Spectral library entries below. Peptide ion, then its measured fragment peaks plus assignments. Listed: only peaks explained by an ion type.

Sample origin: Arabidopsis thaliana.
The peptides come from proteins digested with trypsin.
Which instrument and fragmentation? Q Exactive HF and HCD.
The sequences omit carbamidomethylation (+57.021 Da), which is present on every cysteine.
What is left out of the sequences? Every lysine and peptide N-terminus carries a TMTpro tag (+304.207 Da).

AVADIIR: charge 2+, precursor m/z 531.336
112.087 58 immonium R-NH3
158.093 128 y1-NH3
175.119 912 y1
199.181 85 internal II-CO
227.176 50 internal II
271.177 184 y2-NH3
286.140 95 internal VAD
288.203 81 y2
300.155 50 internal ADI
305.214 61 cleaved tag
348.257 42 a1
376.252 170 b1
384.261 54 y3-NH3
401.287 999 y3
475.321 137 b2
499.289 67 y4-NH3
516.313 51 y4
546.357 89 b3
661.384 831 b4
686.420 64 y6
774.468 139 b5
Conf.: confident

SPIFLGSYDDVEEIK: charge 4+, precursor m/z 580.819
102.055 63 immonium E
120.081 240 immonium F
136.076 92 immonium Y
305.214 105 cleaved tag
392.246 117 b1
394.124 27 internal YDD
451.319 999 y1
461.304 27 a2
564.403 76 y2
574.388 47 a3
602.382 179 b3
693.445 30 y3
721.455 23 a4
749.450 125 b4
822.488 25 y4
Conf.: confident

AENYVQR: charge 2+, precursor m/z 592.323
112.087 134 immonium R-NH3
136.076 334 immonium Y
158.092 173 y1-NH3
175.119 999 y1
286.151 136 y2-NH3
305.214 449 cleaved tag
376.252 173 b1
505.295 165 b2
619.337 343 b3
679.352 227 y5
782.400 292 b4
Conf.: confident

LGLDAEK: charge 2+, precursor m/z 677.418
305.215 969 cleaved tag
390.304 460 a1
418.299 979 b1
451.320 999 y1
475.321 330 b2
580.365 170 y2
588.405 226 b3
651.400 385 y3
703.432 488 b4
766.427 182 y4
774.469 128 b5
903.511 197 b6
936.532 212 y6
Conf.: confident

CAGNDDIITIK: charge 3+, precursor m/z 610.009
172.072 50 internal GN
187.144 190 internal IT-CO
197.129 42 internal IT-H2O
215.139 73 internal IT
230.077 37 internal ND
305.214 118 cleaved tag
402.126 29 internal GNDD
437.250 35 a1
451.320 893 y1
465.245 363 b1
508.286 37 a2
536.283 318 b2
564.405 333 y2
593.304 168 b3
665.452 429 y3
707.346 76 b4
778.536 125 y4
822.374 99 b5
920.376 48 b6-NH3
937.400 999 b6
1022.489 36 a7
1050.485 139 b7
Conf.: confident